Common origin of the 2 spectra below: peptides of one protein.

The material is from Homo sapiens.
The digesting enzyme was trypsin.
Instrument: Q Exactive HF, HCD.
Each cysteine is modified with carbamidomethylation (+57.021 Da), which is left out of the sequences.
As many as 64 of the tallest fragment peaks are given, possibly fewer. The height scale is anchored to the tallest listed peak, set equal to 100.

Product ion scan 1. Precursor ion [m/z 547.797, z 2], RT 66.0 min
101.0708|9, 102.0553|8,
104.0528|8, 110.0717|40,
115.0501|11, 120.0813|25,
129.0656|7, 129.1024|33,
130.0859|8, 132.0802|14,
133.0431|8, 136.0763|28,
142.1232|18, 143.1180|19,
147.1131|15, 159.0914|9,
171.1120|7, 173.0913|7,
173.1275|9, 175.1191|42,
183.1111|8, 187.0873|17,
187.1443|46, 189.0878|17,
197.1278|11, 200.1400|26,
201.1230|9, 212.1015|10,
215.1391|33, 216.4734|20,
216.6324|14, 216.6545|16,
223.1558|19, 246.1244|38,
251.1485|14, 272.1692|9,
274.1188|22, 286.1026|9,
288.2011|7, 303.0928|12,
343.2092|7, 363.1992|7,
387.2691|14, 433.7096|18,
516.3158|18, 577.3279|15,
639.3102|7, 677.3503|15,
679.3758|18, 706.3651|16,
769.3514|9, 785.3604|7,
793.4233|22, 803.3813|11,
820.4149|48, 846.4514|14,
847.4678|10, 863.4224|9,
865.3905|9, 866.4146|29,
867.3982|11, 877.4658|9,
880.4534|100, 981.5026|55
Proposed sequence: ITSNYEVIR [0.99]
Peaks accounted for:
E immonium: 102.0553
Y immonium: 136.0763
y1+: 175.1191
a2+: 187.1443
b2-H2O+: 197.1278
b2+: 215.1391
y2+: 288.2011
y3+: 387.2691
y4+: 516.3158
y5+: 679.3758
y6+: 793.4233
y7-NH3+: 863.4224
y7+: 880.4534
y8+: 981.5026

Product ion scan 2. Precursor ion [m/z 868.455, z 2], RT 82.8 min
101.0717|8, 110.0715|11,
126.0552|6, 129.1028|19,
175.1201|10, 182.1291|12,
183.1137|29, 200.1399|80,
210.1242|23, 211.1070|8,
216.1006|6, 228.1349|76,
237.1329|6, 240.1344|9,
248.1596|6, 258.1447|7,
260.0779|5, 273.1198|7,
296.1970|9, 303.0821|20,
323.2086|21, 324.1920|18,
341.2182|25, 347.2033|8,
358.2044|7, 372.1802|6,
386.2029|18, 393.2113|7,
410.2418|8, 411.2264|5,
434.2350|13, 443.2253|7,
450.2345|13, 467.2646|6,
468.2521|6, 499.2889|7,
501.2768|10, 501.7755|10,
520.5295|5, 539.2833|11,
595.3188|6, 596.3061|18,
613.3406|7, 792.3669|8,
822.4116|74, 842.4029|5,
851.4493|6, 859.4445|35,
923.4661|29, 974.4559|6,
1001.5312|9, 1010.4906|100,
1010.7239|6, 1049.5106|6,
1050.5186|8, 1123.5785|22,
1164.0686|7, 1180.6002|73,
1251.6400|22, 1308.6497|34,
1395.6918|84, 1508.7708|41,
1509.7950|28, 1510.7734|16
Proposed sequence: QVISGAGISTPQYSTAR [0.99]
Peaks accounted for:
a1+: 101.0717
y1+: 175.1201
a2+: 200.1399
b2-H2O+: 210.1242
b2-NH3+: 211.1070
internal SGA: 216.1006
b2+: 228.1349
internal ISG-H2O: 240.1344
internal ISG: 258.1447
internal SGAG: 273.1198
b3-H2O+: 323.2086
b3-NH3+: 324.1920
b3+: 341.2182
y3+: 347.2033
b4-H2O+: 410.2418
b4-NH3+: 411.2264
y4+: 434.2350
b5-H2O+: 467.2646
b5-NH3+: 468.2521
b6-NH3+: 539.2833
b7-H2O+: 595.3188
b7-NH3+: 596.3061
b7+: 613.3406
y7+: 822.4116
precursor-H2O++: 859.4445
y8+: 923.4661
y9+: 1010.4906
y10+: 1123.5785
y11+: 1180.6002
y12+: 1251.6400
y13+: 1308.6497
y14+: 1395.6918
y15+: 1508.7708

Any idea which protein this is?
Protein piccolo (PCLO, Q9Y6V0).